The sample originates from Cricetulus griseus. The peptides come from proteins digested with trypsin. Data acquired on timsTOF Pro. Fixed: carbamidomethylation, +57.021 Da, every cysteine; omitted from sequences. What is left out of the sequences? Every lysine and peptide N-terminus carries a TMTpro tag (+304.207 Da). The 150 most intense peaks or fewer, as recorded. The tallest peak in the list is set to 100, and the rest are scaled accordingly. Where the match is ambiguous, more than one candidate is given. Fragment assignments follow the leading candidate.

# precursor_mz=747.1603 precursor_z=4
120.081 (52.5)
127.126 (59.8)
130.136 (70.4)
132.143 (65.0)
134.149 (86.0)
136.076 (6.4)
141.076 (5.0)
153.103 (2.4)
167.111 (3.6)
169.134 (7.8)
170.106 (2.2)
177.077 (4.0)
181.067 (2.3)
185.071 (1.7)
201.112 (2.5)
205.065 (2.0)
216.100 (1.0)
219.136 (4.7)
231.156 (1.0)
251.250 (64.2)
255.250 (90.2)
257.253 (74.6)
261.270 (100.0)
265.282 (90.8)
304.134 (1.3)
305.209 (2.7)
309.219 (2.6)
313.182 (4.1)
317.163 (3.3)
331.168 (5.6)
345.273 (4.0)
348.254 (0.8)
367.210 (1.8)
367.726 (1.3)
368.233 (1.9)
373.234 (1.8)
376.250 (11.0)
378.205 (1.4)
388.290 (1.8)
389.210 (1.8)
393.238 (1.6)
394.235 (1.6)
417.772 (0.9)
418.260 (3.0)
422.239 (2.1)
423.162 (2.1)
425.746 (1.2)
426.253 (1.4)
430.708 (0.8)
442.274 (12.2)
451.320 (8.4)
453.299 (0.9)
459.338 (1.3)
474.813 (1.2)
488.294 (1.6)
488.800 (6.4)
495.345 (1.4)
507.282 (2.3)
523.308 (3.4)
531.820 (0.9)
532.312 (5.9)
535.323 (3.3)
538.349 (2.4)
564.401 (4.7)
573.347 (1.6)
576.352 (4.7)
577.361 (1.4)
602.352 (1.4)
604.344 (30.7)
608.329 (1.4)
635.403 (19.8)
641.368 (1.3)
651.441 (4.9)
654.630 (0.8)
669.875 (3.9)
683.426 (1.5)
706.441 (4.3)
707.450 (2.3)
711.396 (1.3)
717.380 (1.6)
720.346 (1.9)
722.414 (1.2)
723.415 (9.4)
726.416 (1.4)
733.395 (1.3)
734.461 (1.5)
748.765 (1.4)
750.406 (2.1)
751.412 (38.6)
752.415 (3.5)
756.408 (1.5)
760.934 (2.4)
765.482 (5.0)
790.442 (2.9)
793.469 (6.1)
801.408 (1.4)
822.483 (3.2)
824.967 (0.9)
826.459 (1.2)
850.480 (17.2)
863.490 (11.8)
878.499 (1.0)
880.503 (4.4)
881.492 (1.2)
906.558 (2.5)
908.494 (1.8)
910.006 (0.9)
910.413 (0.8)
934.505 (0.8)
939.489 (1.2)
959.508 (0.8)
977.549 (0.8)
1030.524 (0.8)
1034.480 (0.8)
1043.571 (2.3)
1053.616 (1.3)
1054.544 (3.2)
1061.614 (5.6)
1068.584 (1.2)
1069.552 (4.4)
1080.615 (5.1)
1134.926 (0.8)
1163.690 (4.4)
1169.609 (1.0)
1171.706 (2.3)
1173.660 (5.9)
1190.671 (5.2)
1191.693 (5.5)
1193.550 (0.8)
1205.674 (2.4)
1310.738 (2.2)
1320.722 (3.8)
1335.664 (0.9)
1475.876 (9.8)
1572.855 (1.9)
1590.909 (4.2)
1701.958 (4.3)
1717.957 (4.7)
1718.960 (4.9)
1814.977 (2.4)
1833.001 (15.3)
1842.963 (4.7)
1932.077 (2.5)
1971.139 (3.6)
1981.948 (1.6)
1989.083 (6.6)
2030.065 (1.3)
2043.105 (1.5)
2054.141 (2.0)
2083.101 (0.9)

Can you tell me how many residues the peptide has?
The peptide is 18 residues long.

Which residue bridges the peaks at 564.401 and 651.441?
Delta = 87.040; match: serine (S) (residue mass 87.032).

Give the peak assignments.
134.15 (tag reporter), 130.14 (tag reporter), 132.14 (tag reporter), 127.13 (tag reporter), 120.08 (imm. F), 751.41 (b4), 604.34 (b3), 850.48 (b5), 1833.00 (y10), 863.49 (y5-NH3), 376.25 (b1), 1475.88 (y7), 723.42 (a4), 451.32 (y1), 1989.08 (y12), 136.08 (imm. Y), 765.48 (y4), 651.44 (y3), 576.35 (a3), 564.40 (y2), 880.50 (y5), 1701.96 (y9-NH3), 1590.91 (y8), 752.42 (b4 iso1), 1054.54 (b7), 822.48 (a5), 790.44 (int. NQDK), 1932.08 (y11), 1814.98 (y10-H2O), 1043.57 (y6), 908.49 (y10-NH3^2), 733.40 (b4-H2O), 304.13 (int. VM[+15.9949]G), 711.40 (int. DKY), 1068.58 (y13^2), 348.25 (a1)

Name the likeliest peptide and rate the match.
  APMFVM[+15.9949]GVNQDKYDNSLK: 90%

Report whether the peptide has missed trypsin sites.
No cut occurred after K12, so the count is 1.

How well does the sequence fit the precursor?
By calculation the m/z is 747.1553, which means an error of +6.7 ppm.

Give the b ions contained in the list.
b1, b3, b4, b5 and b7.